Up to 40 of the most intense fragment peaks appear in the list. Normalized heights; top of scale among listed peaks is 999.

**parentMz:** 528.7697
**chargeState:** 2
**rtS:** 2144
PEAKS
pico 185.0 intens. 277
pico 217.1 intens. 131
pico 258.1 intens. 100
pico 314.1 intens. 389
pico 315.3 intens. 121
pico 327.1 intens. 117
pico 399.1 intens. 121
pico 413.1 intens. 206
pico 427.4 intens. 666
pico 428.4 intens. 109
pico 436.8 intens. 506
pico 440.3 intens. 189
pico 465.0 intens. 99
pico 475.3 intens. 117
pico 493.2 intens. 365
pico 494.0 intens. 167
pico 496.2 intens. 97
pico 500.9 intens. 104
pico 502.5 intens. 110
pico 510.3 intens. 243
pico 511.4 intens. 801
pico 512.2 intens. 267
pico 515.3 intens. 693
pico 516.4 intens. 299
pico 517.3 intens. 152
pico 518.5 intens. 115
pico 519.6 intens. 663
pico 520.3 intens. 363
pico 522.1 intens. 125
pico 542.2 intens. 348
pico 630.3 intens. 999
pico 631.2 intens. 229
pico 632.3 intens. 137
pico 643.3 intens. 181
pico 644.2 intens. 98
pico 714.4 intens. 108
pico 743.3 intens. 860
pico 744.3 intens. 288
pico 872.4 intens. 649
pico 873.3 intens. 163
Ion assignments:
515.3,y4+
258.1,y4++
630.3,y5+
743.3,y6+
872.4,y7+
436.8,y7++
493.2,y8++
185.0,b2+
314.1,b3+
542.2,b5+
519.6,prec-H2O++
516.4,y4+ isotope
631.2,y5+ isotope
744.3,y6+ isotope
873.3,y7+ isotope
Proposed sequence: ALEIDPENR - almost certain, 99%
Mods: none; Calculated monoisotopic mass: 1055.5247 Da; Share of listed intensity explained: 58%; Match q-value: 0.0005; Order not fixed by the main ion series: P6-R9

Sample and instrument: Peptides were generated by digestion with trypsin. Ions fragmented via CID. The fragment scans are low resolution (about ±0.5 m/z).